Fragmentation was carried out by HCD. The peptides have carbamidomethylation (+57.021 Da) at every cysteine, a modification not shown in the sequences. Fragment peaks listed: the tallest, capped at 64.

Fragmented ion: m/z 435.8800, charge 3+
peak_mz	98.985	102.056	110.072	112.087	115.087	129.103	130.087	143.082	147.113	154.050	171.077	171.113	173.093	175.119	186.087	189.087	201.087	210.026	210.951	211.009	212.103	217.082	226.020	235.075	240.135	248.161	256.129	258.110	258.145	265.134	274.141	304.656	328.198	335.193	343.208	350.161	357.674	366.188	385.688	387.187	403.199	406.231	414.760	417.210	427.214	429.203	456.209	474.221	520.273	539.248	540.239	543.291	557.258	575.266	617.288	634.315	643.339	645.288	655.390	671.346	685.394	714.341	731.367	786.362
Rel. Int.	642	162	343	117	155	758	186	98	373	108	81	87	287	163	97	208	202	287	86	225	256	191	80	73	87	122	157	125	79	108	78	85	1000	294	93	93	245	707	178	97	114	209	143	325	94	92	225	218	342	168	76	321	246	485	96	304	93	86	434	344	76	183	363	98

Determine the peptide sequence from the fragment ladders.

The precursor has m/z 435.8800 and charge 3+, which gives a neutral mass of 1304.618 Da.

y series, C-terminal end first, starting from the mass of water plus a proton (19.018):
y1 147.113: +128.095 = K
y2 248.161: +101.048 = T
y3 335.193: +87.032 = S
y4 406.231: +71.038 = A
y5 520.273: +114.042 = N
y6 634.315: +114.042 = N
y7 731.367: +97.052 = P
MH+ minus the last y ion: 574.26 = a gap of unknown composition

b series (read from the N-terminus; start 1.007, a proton):
b2 258.145: +257.138 = maybe E + K, or R + T; order not shown
b3 387.187: +129.042 = E
b4 474.221: +87.034 = S
b5 575.266: +101.045 = T
b7 786.362: +211.096 = maybe N + P; order not shown

Putting the steps together: <257.138>ESTPNNASTK. This is not a full sequence.

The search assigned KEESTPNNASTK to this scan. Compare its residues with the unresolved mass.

KE accounts for the 257.138 gap (calc. 257.138).
The whole peptide comes to 1304.621 Da, against 1304.618 measured.

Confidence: 90%
Peak identities: Imm-E = 102.056; y1-H2O = 129.103; y1-NH3 = 130.087; y1 = 147.113; b2-H2O = 240.135; y2 = 248.161; b2 = 258.145; y3 = 335.193; y7-NH3 2+ = 357.674; y7 2+ = 366.188; b3 = 387.187; y4 = 406.231; b4-H2O = 456.209; b4 = 474.221; y5 = 520.273; b5-H2O = 557.258; b5 = 575.266; y6-NH3 = 617.288; y6 = 634.315; y7-NH3 = 714.341; y7 = 731.367; b7 = 786.362